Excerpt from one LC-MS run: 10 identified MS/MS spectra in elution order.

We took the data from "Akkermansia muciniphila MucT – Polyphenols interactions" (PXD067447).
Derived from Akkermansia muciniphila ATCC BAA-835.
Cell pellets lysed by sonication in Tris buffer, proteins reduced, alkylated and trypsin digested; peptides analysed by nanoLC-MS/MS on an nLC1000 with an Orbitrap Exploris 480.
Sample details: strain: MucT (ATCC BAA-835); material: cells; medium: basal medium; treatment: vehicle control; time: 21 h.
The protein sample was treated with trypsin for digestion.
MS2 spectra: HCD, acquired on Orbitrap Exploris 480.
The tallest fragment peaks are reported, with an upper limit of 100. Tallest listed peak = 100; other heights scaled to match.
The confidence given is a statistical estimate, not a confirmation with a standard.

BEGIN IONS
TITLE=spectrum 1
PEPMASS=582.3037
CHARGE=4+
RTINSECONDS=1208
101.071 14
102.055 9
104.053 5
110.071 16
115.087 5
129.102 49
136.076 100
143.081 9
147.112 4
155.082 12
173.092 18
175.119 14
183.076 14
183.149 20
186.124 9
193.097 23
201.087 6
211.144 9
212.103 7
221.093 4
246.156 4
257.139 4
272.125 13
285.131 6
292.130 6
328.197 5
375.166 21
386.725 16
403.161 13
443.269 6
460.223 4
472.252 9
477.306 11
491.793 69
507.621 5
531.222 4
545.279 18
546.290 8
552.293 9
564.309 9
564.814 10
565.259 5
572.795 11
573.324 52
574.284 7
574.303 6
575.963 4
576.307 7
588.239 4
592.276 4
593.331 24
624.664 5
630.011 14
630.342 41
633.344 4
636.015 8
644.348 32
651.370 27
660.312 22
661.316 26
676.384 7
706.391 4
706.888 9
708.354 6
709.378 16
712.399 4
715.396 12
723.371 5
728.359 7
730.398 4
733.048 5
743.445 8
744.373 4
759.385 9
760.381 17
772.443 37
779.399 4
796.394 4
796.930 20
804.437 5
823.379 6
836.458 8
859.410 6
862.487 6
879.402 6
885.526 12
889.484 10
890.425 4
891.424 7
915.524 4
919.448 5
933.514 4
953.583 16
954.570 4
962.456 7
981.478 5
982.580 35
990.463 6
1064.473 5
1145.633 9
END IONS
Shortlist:
  EAGYQGKYQGVYPIKVNQQR (very high, 99%)
Modified residues: none | Protein match: Biosynthetic arginine decarboxylase (speA, B2UM33) | Neutral mass: 2325.186 Da | Order not shown by the fragments: E1-A2, G3-Y4, G6-K7, G10-V11, N17-Q19
Fragment ions:
136.076: Imm-Y
491.793: y8(2+)
573.324: y9(2+)
772.443: y6
982.580: y8
644.348: y5
651.370: y11(2+)
593.331: y15(3+)
193.097: int(GY-28)
796.930: y13(2+)
183.149: int(PI-28)
545.279: y4
173.092: a2
709.378: y18(3+)
386.725: y6(2+)
101.071: Imm-Q
175.119: y1
183.076: b2-18
403.161: b4-18
885.526: y7
715.396: y12(2+)
889.484: y15(2+)
564.814: y9-17(2+)
211.144: int(PI)
706.888: y12-17(2+)
186.124: int(GK)
102.055: a1
1145.633: y9
636.015: y16(3+)
879.402: b8-18
292.130: int(YQ)
201.087: b2
443.269: y7(2+)
1064.473: b10-18
328.197: y8(3+)
221.093: int(GY)
588.239: b6-18
531.222: b5-18
Probably mixed in: AAEMVGMPEAR [z=2] - b2 143.081, y2 246.156, b3 272.125, y4 472.252, y6 660.312, y7 759.385, y8 890.425

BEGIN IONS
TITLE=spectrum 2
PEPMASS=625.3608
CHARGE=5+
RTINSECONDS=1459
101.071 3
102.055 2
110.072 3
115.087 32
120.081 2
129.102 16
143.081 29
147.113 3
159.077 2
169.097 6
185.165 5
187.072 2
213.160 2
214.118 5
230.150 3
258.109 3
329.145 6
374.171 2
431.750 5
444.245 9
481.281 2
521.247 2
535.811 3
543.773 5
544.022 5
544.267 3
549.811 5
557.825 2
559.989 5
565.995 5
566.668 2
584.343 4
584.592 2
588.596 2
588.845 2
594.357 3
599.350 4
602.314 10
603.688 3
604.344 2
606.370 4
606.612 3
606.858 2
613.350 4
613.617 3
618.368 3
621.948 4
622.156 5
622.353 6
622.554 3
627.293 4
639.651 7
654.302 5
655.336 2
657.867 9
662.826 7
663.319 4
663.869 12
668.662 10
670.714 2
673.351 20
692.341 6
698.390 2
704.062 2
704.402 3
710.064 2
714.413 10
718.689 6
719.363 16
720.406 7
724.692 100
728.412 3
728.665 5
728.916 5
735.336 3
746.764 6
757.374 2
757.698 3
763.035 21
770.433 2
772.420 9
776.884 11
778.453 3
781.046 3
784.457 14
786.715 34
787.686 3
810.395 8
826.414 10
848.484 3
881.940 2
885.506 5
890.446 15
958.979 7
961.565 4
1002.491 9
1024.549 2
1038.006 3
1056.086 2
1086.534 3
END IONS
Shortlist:
  VILREHNVHVELKQIAETKLVAGTPAEK (very high, 99%)
Modified residues: none | Protein match: Vitamin B12-dependent ribonucleotide reductase (Amuc_1970, B2UNR7) | Neutral mass: 3121.768 Da | Order not shown by the fragments: V1-I2, L3-N7, G23-T24, P25-E27
Fragment ions:
673.351: y7
129.102: y1-18
784.457: b13(2+)
663.869: b11(2+)
602.314: y6
714.413: y14(2+)
444.245: y4
657.867: y13(2+)
772.420: y8
720.406: b12(2+)
746.764: b19(3+)
622.353: y12(2+)
185.165: a2
431.750: b7(2+)
885.506: y9
565.995: b14(3+)
549.811: b9(2+)
613.350: y12-18(2+)
599.350: b10(2+)
621.948: p-17(5+)
961.565: b8
603.688: b15(3+)
110.072: Imm-H
704.402: b18(3+)+i
594.357: b5-17
147.113: y1
848.484: b14(2+)
101.071: Imm-Q
655.336: y7-18
481.281: b8(2+)
557.825: y11(2+)
704.062: b18(3+)
213.160: b2
102.055: Imm-E

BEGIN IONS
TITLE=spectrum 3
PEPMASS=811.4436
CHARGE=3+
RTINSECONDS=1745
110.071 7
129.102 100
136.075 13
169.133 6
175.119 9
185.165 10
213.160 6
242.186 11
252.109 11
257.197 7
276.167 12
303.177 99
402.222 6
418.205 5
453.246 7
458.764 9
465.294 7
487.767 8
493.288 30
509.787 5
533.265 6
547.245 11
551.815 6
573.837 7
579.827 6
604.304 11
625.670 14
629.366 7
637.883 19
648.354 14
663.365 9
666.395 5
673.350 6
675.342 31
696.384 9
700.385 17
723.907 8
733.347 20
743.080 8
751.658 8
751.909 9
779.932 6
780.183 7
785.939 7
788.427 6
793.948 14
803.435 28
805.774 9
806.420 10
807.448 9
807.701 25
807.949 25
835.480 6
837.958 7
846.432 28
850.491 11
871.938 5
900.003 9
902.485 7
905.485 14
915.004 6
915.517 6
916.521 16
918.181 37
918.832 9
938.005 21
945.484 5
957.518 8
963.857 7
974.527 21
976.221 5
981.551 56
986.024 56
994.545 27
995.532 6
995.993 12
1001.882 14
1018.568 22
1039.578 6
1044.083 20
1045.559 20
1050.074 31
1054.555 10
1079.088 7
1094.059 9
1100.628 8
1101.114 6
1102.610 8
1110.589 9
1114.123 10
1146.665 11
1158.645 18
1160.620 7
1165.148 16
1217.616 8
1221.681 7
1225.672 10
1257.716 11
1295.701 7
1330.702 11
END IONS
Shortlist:
  IVGATRTPEEYLKKLEAAGETR (very high, 99%)
Modified residues: none | Protein match: Thioredoxin domain (Amuc_1841, B2UN47) | Neutral mass: 2431.309 Da | Order not shown by the fragments: I1-V2, G3-E10, A18-E20
Fragment ions:
846.432: y8
974.527: y9
733.347: y7
793.948: b14(2+)
136.075: Imm-Y
276.167: y2
604.304: y6
850.491: b15(2+)
1330.702: b12
242.186: a3
185.165: a2
1054.555: b10
175.119: y1
805.774: p-17(3+)
1110.589: y20(2+)
1217.616: b11
487.767: y9(2+)
1079.088: b20(2+)
551.815: y10(2+)
213.160: b2
915.004: b16(2+)
533.265: y5

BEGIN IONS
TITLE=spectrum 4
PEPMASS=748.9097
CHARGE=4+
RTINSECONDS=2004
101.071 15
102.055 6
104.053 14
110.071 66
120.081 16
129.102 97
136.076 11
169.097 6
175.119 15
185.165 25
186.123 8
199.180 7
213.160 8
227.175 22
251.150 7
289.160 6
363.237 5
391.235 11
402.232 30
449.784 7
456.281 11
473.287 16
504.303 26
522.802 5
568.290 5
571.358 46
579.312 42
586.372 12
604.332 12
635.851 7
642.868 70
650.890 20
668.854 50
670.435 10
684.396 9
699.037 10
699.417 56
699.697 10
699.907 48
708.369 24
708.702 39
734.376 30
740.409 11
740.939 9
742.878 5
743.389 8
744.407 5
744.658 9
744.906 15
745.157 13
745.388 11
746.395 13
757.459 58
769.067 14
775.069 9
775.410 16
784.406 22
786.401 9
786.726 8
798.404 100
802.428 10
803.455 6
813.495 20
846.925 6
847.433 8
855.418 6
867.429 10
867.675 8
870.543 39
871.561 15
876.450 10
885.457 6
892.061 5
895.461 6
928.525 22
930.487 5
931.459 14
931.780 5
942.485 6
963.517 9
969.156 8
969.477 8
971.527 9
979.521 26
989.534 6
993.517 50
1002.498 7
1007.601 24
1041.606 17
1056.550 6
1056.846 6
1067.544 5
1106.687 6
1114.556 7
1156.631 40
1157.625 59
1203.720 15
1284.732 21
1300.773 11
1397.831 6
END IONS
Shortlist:
  IRYRVDGALYEMQPPPVHLSVPVISR (very high, 99%)
Modified residues: none | Protein match: Type II secretion system protein E (Amuc_1585, B2ULL8) | Neutral mass: 2991.610 Da | Order not shown by the fragments: I1-V5, G7-L9, P16-V17, P22-S25
Fragment ions:
798.404: b13(2+)
110.071: Imm-H
757.459: y7
699.417: y13(2+)
668.854: b11(2+)
993.517: b17(2+)
571.358: y5
708.702: b18(3+)+i
870.543: y8
402.232: b6(2+)
734.376: b12(2+)
504.303: y9(2+)
708.369: b18(3+)
1007.601: y9
650.890: y12(2+)
775.410: b20(3+)+i
744.906: p-17(4+)+i
175.119: y1
101.071: Imm-Q
1203.720: y11
769.067: y21(3+)
104.053: Imm-M
745.157: p-17(4+)+2i
604.332: b10(2+)
1300.773: y12
136.076: Imm-Y
391.235: int(PPPV)
775.069: b20(3+)
744.658: p-17(4+)
847.433: b14(2+)+i
251.150: int(HL)
846.925: b14(2+)
1397.831: y13
102.055: Imm-E
803.455: b6
895.461: b15(2+)
522.802: b9(2+)
744.407: p-18(4+)
Probably mixed in: VIKDLDNLLALNR [z=2] - b2 213.160, y2 289.160, b4 456.281, y4 473.287, y5 586.372, b6 684.396, y7 813.495, y8 928.525, y9 1041.606, y10 1156.631, y11 1284.732

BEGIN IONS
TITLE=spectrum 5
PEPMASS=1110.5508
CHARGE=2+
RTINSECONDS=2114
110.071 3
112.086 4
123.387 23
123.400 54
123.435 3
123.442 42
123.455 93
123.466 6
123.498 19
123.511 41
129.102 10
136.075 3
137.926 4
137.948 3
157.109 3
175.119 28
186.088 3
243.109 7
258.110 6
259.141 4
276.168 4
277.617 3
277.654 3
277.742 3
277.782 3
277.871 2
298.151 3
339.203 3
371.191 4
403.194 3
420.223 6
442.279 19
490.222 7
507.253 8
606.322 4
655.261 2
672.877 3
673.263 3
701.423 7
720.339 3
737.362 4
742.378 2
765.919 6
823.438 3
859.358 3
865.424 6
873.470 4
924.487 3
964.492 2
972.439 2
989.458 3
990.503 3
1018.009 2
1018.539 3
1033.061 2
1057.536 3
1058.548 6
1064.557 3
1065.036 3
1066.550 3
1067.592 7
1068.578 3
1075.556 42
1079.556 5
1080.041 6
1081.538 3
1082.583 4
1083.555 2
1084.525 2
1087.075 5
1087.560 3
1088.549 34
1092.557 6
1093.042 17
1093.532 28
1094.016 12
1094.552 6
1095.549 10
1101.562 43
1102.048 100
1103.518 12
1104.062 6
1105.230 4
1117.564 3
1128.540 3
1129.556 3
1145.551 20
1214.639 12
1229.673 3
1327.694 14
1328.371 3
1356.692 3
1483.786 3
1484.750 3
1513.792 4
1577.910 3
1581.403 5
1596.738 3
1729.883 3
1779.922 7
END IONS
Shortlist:
  GQGMTTNWLRPIQMVSGSTR (very high, 99%)
Modified residues: none | Protein match: Glycosyltransferase RgtA/B/C/D-like domain-containing protein (Amuc_0313, B2UMU9) | Neutral mass: 2219.087 Da | Order not shown by the fragments: G1-Q2, M4-T5, T6-N7, P11-I12, G17-S18
Fragment ions:
1102.048: p-17(2+)
1101.562: p-18(2+)
1075.556: y10
175.119: y1
1145.551: b10
1327.694: y12-17
1214.639: y11-17
507.253: y5
243.109: b3
490.222: y5-17
865.424: y8
765.919: y13(2+)
420.223: y4
1058.548: y10-17
737.362: y7
873.470: y15(2+)
1513.792: y13-17
606.322: y6
276.168: y2
112.086: Imm-R-17
259.141: y2-17
1057.536: y10-18
186.088: b2
720.339: y7-17
1117.564: a10
339.203: int(PIQ)
989.458: b9
1128.540: b10-17
673.263: b7-17
672.877: y12(2+)
157.109: y1-18
403.194: y4-17
972.439: b9-17
742.378: b13(2+)
1018.009: y18(2+)
Probably mixed in: GAELLEKFLKEYRSDPVAR [z=2] - b3 258.110, b4 371.191, y4 442.279, b15 1779.922

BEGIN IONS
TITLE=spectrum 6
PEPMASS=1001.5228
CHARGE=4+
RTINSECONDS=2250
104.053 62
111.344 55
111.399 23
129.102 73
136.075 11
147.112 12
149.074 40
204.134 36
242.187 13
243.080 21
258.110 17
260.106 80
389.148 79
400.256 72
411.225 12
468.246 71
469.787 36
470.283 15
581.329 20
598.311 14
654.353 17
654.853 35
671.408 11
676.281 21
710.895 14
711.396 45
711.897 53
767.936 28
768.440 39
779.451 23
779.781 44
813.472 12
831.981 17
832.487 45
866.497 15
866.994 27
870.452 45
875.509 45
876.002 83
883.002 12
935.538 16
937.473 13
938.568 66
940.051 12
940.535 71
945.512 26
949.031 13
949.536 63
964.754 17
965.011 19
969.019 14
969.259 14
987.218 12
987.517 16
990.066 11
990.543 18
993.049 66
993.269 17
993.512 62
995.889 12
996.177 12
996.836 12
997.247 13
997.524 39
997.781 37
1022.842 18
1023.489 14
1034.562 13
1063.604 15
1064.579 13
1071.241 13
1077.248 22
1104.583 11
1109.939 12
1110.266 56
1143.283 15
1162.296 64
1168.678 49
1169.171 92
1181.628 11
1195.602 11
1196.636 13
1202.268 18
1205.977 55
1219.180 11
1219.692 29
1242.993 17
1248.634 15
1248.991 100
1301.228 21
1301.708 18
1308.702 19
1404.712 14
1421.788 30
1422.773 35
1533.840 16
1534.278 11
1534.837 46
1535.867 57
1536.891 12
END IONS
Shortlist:
  MQEMGVVQEDKQYTPLFSKLKWFNHPGLTGLPVGK (high, 90%)
Modified residues: none | Protein match: Redoxin domain protein (Amuc_0260, B2UMF4) | Neutral mass: 4002.062 Da | Order not shown by the fragments: M1-Q2, M4-V6, V7-Y13, P15-L16, S18-H25, P26-L28, T29-L31, P32-V33
Fragment ions:
1169.171: y21(2+)+i
260.106: b2
389.148: b3
129.102: y1-18
400.256: y4
938.568: y10
104.053: Imm-M
1168.678: y21(2+)
779.781: y21(3+)+i
469.787: y10(2+)
204.134: y2
1219.692: y22(2+)+i
779.451: y21(3+)
676.281: b6
243.080: b2-17
1063.604: y19(2+)
147.112: y1
1109.939: y29(3+)
136.075: Imm-Y
990.066: y18(2+)
671.408: y7
1219.180: y22(2+)

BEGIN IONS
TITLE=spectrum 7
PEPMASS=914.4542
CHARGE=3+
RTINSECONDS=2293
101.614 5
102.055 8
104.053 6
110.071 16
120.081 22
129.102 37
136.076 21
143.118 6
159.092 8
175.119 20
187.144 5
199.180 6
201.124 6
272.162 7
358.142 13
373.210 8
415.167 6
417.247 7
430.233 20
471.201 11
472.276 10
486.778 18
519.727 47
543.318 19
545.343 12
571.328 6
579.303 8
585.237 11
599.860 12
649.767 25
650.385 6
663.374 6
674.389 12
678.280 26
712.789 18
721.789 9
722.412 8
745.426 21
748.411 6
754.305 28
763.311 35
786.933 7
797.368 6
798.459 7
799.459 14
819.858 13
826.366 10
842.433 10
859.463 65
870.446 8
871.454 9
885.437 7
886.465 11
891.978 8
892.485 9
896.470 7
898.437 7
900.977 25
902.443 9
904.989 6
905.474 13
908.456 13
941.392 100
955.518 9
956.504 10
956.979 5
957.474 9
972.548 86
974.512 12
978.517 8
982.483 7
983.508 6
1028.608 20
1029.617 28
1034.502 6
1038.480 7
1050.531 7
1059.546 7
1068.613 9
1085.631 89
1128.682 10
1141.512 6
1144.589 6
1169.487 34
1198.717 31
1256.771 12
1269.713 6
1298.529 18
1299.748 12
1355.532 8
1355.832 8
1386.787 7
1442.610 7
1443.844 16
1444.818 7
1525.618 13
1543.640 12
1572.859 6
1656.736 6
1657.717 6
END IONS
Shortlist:
  RAFGFGSCDPMEGSTIIINAEKLER (very high, 99%)
Modified residues: none | Neutral mass: 2740.341 Da | Order not shown by the fragments: R1-F5, G6-C8, L23-E24
Fragment ions:
941.392: b9
1085.631: y9
972.548: y8
859.463: y7
519.727: b10(2+)
763.311: b15-18(2+)
1169.487: b11
1198.717: y10
678.280: b13(2+)
649.767: b12(2+)
900.977: y16(2+)
120.081: Imm-F
745.426: y6
430.233: y7(2+)
175.119: y1
543.318: y9(2+)
486.778: y8(2+)
712.789: b14-18(2+)
1298.529: b12
819.858: b16-18(2+)
1525.618: b15-18
358.142: int(PME)
908.456: p-18(3+)
1543.640: b15
545.343: y4
599.860: y10(2+)
1299.748: y11
674.389: y5
471.201: b9(2+)
585.237: b11(2+)
842.433: y7-17
826.366: b8
892.485: y16-18(2+)+i
721.789: b14(2+)
955.518: y8-17
1068.613: y9-17
579.303: b5
102.055: Imm-E
1355.532: b13
373.210: y6(2+)
891.978: y16-18(2+)
722.412: y13(2+)
417.247: y3
1386.787: y12
786.933: y14(2+)
1572.859: y14
1656.736: b16
104.053: Imm-M
650.385: y11(2+)
415.167: int(PMEG)

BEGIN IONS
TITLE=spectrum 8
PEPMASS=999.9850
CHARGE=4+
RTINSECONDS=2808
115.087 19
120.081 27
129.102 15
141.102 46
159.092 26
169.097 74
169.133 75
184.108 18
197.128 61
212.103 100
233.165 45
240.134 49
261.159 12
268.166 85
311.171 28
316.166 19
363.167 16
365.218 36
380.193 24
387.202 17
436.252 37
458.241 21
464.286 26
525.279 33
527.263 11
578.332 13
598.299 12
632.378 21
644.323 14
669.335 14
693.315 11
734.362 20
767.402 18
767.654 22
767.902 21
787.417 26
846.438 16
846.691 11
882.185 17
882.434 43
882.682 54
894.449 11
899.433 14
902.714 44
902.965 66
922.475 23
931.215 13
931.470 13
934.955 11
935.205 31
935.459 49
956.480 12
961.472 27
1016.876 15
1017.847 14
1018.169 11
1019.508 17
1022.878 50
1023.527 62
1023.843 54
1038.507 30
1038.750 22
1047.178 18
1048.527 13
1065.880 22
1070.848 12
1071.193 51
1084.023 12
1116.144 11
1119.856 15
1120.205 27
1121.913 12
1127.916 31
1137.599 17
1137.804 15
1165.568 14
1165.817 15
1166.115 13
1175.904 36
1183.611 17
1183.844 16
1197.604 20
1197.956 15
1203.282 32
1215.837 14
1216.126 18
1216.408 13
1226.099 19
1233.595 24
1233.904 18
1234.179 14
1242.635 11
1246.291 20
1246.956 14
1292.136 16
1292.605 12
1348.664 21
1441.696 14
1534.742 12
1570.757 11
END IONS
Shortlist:
  FIPNPAFAAWWNMGNLEGHGGPLSQQQINKMAQMGR (high, 90%)
Modified residues: none | Protein match: Alpha-N-acetylglucosaminidase (Amuc_1220, B2URG0) | Neutral mass: 3995.911 Da | Order not shown by the fragments: F1-I2, P3-N4, P5-A6, N12-M13, N15-L16, G18-H19, G20-Q27, N29-K30, M31-R36
Fragment ions:
935.459: y8
233.165: a2
1175.904: y32(3+)
935.205: y34(4+)+i
120.081: Imm-F
961.472: y26(3+)
787.417: b7
159.092: Imm-W
922.475: y17(2+)
1348.664: y25(2+)
1197.604: y22(2+)
1226.099: y23(2+)
1047.178: y28(3+)
1019.508: y19(2+)
1119.856: y30(3+)
1441.696: y26(2+)
899.433: y25(3+)
644.323: y11-17(2+)
1048.527: y9
1534.742: y27(2+)
1070.848: y29(3+)
261.159: b2
1084.023: y20(2+)
693.315: y6
934.955: y34(4+)

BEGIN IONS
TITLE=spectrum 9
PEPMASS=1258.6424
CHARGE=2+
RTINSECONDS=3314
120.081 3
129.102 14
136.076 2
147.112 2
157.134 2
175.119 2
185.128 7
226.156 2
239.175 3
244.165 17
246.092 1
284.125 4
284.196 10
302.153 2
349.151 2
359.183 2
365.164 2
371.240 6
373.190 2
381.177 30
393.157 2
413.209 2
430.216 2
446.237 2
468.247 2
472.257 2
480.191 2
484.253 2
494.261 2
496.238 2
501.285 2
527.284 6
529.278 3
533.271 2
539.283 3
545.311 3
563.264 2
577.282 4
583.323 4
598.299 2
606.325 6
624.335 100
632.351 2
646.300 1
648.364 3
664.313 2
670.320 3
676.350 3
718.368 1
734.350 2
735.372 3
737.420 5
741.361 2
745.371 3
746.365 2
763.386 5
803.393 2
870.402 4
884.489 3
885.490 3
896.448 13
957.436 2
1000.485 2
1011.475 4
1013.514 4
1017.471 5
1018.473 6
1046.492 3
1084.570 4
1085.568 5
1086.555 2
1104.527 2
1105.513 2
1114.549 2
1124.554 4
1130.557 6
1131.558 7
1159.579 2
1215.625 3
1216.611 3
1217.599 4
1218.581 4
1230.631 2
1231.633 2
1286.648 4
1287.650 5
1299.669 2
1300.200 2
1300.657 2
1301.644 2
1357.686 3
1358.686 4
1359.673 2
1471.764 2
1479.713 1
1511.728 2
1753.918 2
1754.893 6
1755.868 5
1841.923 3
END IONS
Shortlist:
  LAVMGGFSPADLAAMAEFIPPADPK (high, 90%)
Modified residues: none | Protein match: Uncharacterized protein (Amuc_0464, B2UNJ0) | Neutral mass: 2515.270 Da | Order not shown by the fragments: L1-A2, M4-G5, P9-D11, P21-D23
Fragment ions:
624.335: y6
381.177: int(PPAD)
244.165: y2
129.102: y1-18
284.196: b3
185.128: b2
527.284: y5
606.325: y6-18
1287.650: y12+i
737.420: y7
763.386: b8
1085.568: y10+i
1358.686: y13+i
1084.570: y10
284.125: int(PAD)
1286.648: y12
1013.514: y9
1357.686: y13
745.371: b8-18
676.350: b7
1215.625: y11
120.081: Imm-F
539.283: int(PADLAA)
529.278: b6
1046.492: b11
885.490: y8+i
884.489: y8
468.247: int(PADLA)
1301.644: b14
501.285: a6
1231.633: b13+i
226.156: y2-18
393.157: int(MGGF)
1159.579: b12
147.112: y1
413.209: y4-17
1230.631: b13
349.151: int(GGFS)
472.257: b5
157.134: a2
302.153: int(AVM)
246.092: int(MGG)

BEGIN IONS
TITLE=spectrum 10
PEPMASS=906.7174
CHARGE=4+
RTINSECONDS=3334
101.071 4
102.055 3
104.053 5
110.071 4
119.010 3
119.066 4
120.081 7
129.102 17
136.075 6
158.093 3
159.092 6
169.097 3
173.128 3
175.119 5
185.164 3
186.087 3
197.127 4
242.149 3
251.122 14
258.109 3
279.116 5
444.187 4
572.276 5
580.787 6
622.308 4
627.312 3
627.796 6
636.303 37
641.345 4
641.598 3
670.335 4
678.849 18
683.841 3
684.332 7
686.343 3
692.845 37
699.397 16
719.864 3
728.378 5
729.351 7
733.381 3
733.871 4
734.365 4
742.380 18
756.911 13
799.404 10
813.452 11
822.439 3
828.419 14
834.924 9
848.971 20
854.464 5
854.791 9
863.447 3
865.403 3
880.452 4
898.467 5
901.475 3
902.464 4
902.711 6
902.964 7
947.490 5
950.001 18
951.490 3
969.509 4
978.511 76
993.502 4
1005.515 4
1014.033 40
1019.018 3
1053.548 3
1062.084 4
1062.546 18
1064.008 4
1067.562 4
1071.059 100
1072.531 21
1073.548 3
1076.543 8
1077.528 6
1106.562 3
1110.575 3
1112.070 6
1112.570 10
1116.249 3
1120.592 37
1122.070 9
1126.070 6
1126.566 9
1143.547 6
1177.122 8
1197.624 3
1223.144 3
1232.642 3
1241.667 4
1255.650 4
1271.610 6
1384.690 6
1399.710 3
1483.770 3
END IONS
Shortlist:
  MFKANHVWEQLVNAGSDAIDEIIAEASKPRQR (high, 90%)
Modified residues: none | Protein match: Vitamin B12-dependent ribonucleotide reductase (Amuc_1970, B2UNR7) | Neutral mass: 3622.840 Da | Order not shown by the fragments: M1-F2, K3-H6, W8-E9, S16-D17, E21-Q31
Fragment ions:
1071.059: y20(2+)
978.511: y18(2+)
1014.033: y19(2+)
1120.592: y21(2+)
636.303: b10(2+)
692.845: b11(2+)
848.971: y15(2+)
950.001: y17(2+)
742.380: b12(2+)
1062.546: y20-17(2+)
699.397: y12(2+)
828.419: b7
251.122: a2
756.911: y13(2+)
813.452: y14(2+)
1112.570: y21-17(2+)+i
799.404: b13(2+)
834.924: b14(2+)
1177.122: y22(2+)
684.332: b11-17(2+)
120.081: Imm-F
902.964: p-17(4+)+2i
729.351: b6
902.711: p-17(4+)+i
1112.070: y21-17(2+)
627.796: b10-17(2+)
1143.547: b9
159.092: Imm-W
1384.690: b11
1271.610: b10
104.053: Imm-M
572.276: b9(2+)
175.119: y1
279.116: b2
902.464: p-17(4+)
444.187: int(WEQ)
101.071: Imm-Q
1005.515: y19-17(2+)
969.509: y18-18(2+)
110.071: Imm-H
733.871: b12-17(2+)
158.093: y1-17
258.109: int(EQ)
683.841: b11-18(2+)
733.381: b12-18(2+)
1232.642: y23-17(2+)
242.149: int(QL)
186.087: int(AN)
1483.770: b12
102.055: Imm-E